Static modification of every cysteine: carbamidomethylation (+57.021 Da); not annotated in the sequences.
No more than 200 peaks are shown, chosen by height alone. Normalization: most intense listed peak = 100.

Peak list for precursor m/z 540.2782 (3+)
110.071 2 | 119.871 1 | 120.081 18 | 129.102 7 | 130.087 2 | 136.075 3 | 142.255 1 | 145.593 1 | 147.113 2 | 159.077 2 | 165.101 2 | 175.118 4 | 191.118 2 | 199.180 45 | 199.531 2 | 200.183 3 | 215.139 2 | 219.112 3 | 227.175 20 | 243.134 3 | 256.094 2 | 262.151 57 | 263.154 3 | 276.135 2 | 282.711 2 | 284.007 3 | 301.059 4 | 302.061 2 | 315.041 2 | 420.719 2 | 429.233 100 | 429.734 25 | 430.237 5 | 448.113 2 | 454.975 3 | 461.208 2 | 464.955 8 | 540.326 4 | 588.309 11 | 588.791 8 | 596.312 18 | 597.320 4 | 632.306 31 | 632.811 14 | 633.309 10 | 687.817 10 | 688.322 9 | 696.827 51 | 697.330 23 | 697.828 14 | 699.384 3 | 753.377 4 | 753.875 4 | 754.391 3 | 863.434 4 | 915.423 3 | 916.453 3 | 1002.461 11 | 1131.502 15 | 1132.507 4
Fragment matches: 175.12 -> y1, 262.15 -> y2, 429.23 -> y7 2+, 588.79 -> y10 2+, 632.31 -> y11 2+, 696.83 -> y12 2+, 753.38 -> y13 2+, 227.18 -> b2, 420.72 -> y7-NH3 2+, 687.82 -> y12-H2O 2+, 199.18 -> a2, 215.14 -> internal-LE-CO, 243.13 -> internal-LE, 596.31 -> internal-PNIRD, 120.08 -> immonium F, 200.18 -> a2 13C, 263.15 -> y2 13C, 429.73 -> y7 2+ 13C, 430.24 -> y7 2+ 13C2, 597.32 -> internal-PNIRD 13C, 632.81 -> y11 2+ 13C, 633.31 -> y11 2+ 13C2, 688.32 -> y12-H2O 2+ 13C, 697.33 -> y12 2+ 13C, 697.83 -> y12 2+ 13C2, 753.88 -> y13 2+ 13C
Top candidate: LLESGFDPNIRDSR (confidence 99%)
Mods: none; Chemical formula: C69H111N21O24; Theoretical neutral mass: 1617.8111 Da; Precursor error: +1.0 ppm; Matched intensity: 80%; Protein match: Ankyrin repeat domain-containing protein 46 (ANKRD46, Q86W74); Location: 31-44; Species: Homo sapiens; Residues whose order the peaks leave open: G5-D7, P8-D12

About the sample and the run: The origin of the sample is Homo sapiens. Proteolysis: trypsin. Fragmentation method: HCD.